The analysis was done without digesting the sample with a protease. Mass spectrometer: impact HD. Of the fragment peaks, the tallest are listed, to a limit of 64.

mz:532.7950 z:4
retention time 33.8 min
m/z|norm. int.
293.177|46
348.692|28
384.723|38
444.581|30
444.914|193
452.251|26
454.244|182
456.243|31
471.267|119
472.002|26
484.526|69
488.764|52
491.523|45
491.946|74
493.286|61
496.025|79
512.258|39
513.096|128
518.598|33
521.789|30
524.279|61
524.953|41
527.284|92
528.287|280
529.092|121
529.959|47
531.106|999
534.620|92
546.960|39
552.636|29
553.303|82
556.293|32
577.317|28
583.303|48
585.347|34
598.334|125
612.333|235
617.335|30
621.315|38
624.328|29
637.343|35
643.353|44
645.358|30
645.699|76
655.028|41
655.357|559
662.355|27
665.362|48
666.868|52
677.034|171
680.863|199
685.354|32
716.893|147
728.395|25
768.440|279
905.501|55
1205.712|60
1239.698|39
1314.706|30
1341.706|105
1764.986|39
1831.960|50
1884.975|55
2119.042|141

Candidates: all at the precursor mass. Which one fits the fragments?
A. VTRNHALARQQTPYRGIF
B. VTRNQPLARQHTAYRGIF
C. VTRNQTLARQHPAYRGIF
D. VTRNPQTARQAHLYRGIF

D, i.e. VTRNPQTARQAHLYRGIF. Matched b and y ions by option: 9 for A, 11 for B, 9 for C and 17 for D.

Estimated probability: 99%
Peak assignments: y5 655.357, y6 768.440, y6++ 384.723, y7 905.501, y11+++ 444.581, y12++ 716.893, y14+++ 553.303, y16+++ 643.353, y17+++ 677.034, b4 471.267, b6++ 348.692, b11++ 612.333, b12++ 680.863, b12+++ 454.244, b15+++ 598.334, b16+++ 617.335, b17+++ 655.028, y11-NH3 1314.706, b13-H2O++ 728.395, b16-H2O 1831.960, precursor-H2O++++ 528.287